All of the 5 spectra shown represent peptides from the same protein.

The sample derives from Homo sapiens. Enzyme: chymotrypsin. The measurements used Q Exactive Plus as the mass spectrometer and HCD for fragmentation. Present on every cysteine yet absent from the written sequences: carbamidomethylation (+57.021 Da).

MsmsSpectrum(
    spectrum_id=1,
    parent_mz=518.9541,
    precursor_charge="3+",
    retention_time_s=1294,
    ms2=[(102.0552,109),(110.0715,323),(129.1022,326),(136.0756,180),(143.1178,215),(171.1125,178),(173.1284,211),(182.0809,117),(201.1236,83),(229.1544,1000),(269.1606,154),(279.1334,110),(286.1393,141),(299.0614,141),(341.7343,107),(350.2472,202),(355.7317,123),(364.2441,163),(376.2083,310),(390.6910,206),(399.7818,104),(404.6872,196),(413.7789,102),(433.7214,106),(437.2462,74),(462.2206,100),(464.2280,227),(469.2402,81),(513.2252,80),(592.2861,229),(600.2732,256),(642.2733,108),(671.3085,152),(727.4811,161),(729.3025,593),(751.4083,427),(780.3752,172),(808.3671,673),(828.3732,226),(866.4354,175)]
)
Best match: KKKAATVVSEEDHL (confidence 99%)
Peak assignments:
102.0552,E immonium
110.0715,H immonium
129.1022,b2^2
269.1606,y2
355.7317,b7-NH3^2
364.2441,b7^2
413.7789,b8^2
464.2280,y8^2
513.2252,y4
642.2733,y5
727.4811,b7
729.3025,y6
828.3732,y7

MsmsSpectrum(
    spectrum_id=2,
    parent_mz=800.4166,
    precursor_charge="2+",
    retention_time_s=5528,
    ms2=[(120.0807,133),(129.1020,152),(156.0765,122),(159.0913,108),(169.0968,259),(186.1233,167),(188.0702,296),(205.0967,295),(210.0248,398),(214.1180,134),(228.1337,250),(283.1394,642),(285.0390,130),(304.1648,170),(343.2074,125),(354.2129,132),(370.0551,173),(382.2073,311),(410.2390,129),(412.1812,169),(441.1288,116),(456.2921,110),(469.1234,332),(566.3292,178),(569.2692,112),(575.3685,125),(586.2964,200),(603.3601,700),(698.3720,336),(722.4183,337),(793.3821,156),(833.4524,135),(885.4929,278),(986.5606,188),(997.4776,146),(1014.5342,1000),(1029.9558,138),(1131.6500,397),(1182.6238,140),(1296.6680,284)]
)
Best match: SVRIFPGQEPANVW (confidence 99%)
Peak assignments:
120.0807,F immonium
159.0913,W immonium
169.0968,b2-H2O
186.1233,internal-NV-CO
205.0967,y1
214.1180,internal-NV
283.1394,internal-PGQ
304.1648,y2
343.2074,b3
382.2073,internal-PANV
412.1812,internal-PGQE
456.2921,b4
569.2692,y5-NH3
575.3685,a5
586.2964,y5
603.3601,b5
698.3720,b13^2
885.4929,b8
997.4776,y9
1014.5342,b9
1182.6238,b11
1296.6680,b12

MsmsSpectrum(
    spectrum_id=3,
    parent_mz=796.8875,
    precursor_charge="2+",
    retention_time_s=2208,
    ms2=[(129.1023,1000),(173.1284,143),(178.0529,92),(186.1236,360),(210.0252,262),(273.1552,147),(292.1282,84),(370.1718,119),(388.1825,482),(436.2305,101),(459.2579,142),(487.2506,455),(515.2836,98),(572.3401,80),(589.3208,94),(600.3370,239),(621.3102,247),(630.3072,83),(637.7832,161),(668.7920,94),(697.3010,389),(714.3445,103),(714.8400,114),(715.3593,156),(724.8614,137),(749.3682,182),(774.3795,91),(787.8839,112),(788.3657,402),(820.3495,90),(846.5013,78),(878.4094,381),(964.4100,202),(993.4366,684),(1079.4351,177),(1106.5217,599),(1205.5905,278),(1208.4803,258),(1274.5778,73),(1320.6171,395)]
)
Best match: SGKDVIDEQGQRNF (confidence 99%)
Peak assignments:
186.1236,internal-GK
273.1552,b3
370.1718,b4-H2O
388.1825,b4
436.2305,y3
459.2579,a5
487.2506,b5
572.3401,a6
600.3370,b6
621.3102,y5
714.3445,b13^2
714.8400,b13^2+i
715.3593,b7
724.8614,y12^2
749.3682,y6
787.8839,p-H2O^2
788.3657,p-NH3^2
878.4094,y7
993.4366,y8
1106.5217,y9
1205.5905,y10
1320.6171,y11
Probable co-eluting peptide: SLGKEDGSGDRGDGPF (2+), giving b5 515.2836, b6 630.3072, y10 964.4100, y11 1079.4351, y12 1208.4803

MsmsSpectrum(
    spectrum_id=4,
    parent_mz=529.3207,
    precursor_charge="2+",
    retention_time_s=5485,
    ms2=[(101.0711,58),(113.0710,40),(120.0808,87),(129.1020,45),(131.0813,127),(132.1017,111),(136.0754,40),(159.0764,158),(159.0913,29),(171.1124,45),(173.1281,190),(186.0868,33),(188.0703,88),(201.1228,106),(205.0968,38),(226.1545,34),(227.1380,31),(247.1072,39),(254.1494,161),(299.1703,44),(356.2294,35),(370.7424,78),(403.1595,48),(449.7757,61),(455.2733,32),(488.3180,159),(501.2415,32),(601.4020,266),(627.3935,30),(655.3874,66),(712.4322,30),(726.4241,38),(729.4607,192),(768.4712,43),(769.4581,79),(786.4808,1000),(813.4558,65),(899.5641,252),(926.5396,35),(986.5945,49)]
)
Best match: ASLGQIRSLL (confidence 99%)
Peak assignments:
101.0711,Q immonium
131.0813,a2
132.1017,y1
159.0764,b2
171.1124,internal-LG
173.1281,internal-SL-CO
186.0868,internal-GQ
201.1228,internal-SL
254.1494,b3-H2O
299.1703,internal-LGQ
356.2294,y6-H2O^2
455.2733,internal-GQIR
488.3180,y4
601.4020,y5
712.4322,y6-NH3
726.4241,b7
729.4607,y6
768.4712,y7-H2O
769.4581,y7-NH3
786.4808,y7
813.4558,b8
899.5641,y8
926.5396,b9
986.5945,y9

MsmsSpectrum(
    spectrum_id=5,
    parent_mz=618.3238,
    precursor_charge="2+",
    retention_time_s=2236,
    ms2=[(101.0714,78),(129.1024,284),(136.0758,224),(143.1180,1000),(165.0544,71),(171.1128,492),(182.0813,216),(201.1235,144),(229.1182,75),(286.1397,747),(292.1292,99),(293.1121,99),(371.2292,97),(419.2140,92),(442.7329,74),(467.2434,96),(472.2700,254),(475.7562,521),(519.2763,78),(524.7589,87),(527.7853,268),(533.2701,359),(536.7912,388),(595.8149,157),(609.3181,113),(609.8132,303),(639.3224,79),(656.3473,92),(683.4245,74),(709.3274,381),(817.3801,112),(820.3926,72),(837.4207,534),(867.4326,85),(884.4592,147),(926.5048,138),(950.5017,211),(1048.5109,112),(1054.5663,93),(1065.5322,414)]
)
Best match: GLDLKREGGQY (confidence 99%)
Peak assignments:
101.0714,Q immonium
136.0758,Y immonium
143.1180,a2
171.1128,b2
182.0813,y1
201.1235,internal-LD-CO
229.1182,internal-LD
286.1397,b3
292.1292,y2-H2O
293.1121,y2-NH3
419.2140,y7^2
467.2434,y8-NH3^2
475.7562,y8^2
519.2763,b10-NH3^2
524.7589,y9-NH3^2
527.7853,b10^2
533.2701,y9^2
609.3181,p-H2O^2
609.8132,p-NH3^2
683.4245,b6
709.3274,y6
820.3926,y7-NH3
837.4207,y7
926.5048,b9
950.5017,y8
1048.5109,y9-NH3
1054.5663,b10
1065.5322,y9

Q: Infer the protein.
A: Ryanodine receptor 2 (RYR2, Q92736).